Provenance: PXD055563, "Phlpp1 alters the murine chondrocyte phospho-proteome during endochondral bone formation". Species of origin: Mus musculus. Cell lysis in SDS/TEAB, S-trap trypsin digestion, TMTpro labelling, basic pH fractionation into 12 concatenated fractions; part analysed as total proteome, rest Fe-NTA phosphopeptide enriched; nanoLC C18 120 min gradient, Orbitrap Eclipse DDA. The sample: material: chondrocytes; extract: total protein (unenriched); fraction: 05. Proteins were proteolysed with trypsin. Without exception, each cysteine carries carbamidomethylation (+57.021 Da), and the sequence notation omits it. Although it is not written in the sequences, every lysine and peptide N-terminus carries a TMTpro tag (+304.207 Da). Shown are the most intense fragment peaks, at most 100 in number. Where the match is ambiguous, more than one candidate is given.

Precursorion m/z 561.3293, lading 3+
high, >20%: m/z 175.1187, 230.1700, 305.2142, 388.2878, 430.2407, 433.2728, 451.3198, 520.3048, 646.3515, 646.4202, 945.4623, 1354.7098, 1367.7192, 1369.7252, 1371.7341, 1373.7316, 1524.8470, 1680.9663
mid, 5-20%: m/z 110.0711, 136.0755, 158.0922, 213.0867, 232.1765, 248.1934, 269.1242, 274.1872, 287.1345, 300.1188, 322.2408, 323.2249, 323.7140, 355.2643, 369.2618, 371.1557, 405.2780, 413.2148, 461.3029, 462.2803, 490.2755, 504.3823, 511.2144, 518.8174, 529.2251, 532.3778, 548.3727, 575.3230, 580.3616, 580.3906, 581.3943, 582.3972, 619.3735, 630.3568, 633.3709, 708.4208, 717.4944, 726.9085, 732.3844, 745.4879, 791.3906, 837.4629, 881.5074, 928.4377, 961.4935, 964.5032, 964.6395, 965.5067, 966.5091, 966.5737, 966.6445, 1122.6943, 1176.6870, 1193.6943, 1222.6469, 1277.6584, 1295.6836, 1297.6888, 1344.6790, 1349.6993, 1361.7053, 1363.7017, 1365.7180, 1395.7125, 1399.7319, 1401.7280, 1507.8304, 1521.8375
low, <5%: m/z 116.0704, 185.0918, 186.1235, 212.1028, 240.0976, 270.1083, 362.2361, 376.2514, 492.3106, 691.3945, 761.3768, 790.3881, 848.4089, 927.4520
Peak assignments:
  175.1187 y1
  646.3515 y6
  761.3768 y7
  848.4089 y8
  945.4623 y9
  369.2618 b1²⁺
  461.3029 b3²⁺
  518.8174 b4²⁺
  633.3709 b7²⁺
  158.0922 y1-NH3
  287.1345 y2-NH3
  927.4520 y9-H2O
  928.4377 y9-NH3
  1176.6870 b6-H2O
  300.1188 PSD internal
  371.1557 PSDA internal
  529.2251 PSDASA internal
  305.2142 intact tag
Putative peptide: KPSDASAIER (confidence 0.99)
Modified residues: only the fixed ones
Calculated mass: 1680.9656 Da
Bond coverage: 6 of 9
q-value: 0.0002
Source protein: USP6 N-terminal-like protein (Usp6nl, Q80XC3)
Order not shown by the fragments: A5-A7, I8-E9